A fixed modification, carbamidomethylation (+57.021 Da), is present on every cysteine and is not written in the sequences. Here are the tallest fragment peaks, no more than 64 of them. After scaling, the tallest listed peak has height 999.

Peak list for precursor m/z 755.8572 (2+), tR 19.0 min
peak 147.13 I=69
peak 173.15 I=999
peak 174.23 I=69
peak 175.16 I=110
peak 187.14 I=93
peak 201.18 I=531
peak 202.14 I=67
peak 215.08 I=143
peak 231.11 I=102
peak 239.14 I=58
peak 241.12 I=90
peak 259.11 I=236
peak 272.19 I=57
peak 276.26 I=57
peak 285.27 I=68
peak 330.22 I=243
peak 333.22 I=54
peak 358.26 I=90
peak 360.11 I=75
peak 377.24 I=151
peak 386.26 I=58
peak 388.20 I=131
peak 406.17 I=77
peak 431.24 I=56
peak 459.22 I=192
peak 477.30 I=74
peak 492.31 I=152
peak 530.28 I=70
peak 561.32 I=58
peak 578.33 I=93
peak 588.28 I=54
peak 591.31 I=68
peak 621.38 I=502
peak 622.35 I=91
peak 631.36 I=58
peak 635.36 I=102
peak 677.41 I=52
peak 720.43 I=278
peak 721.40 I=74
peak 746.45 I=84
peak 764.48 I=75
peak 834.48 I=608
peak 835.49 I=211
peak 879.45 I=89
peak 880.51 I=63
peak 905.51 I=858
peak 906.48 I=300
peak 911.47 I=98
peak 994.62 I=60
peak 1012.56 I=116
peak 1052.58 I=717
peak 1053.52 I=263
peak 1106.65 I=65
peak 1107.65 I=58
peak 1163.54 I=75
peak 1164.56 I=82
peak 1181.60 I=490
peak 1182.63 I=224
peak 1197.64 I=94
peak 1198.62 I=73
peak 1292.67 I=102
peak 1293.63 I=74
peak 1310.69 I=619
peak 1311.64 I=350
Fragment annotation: y1 (175.16), y2 (276.26), y3 (377.24), y4 (492.31), y5 (621.38), y6 (720.43), y7 (834.48), y8 (905.51), y9 (1052.58), y10 (1181.60), y10++ (591.31), y11 (1310.69), b2 (201.18), b3 (330.22), b4 (459.22), b6 (677.41), y2-NH3 (259.11), y10-H2O (1163.54), y10-NH3 (1164.56), y11-H2O (1292.67), b5-H2O (588.28), a2 (173.15), a4 (431.24), a5 (578.33), a10 (1106.65), y5 isotope (622.35), y6 isotope (721.40), y7 isotope (835.49), y8 isotope (906.48), y9 isotope (1053.52), y10 isotope (1182.63), y11 isotope (1311.64)
Suggested sequence: TVEEFANVEDTTR
Reliability: 0.99
Modified residues: none; Theoretical neutral mass: 1509.6947 Da; Error: +3.4 ppm; Matched intensity: 78%; Cleavages seen: 11 of 12; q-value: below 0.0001; Source protein: Cytidyltransferase-like domain-containing protein (Nmar_0252, A9A320); Location: 174-186; Neutral mass: 1509.700 Da; Residues whose order the peaks leave open: T1-V2

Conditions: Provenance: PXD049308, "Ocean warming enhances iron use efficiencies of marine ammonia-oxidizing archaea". The sample under study is from Nitrosopumilus maritimus SCM1. Conditions of this sample: strain: SCM1; material: whole cells; medium: trace metal clean medium with 1 mM ammonia. Enzyme: trypsin. Data were collected on Orbitrap Fusion. Fragment m/z values are accurate only to about 0.5.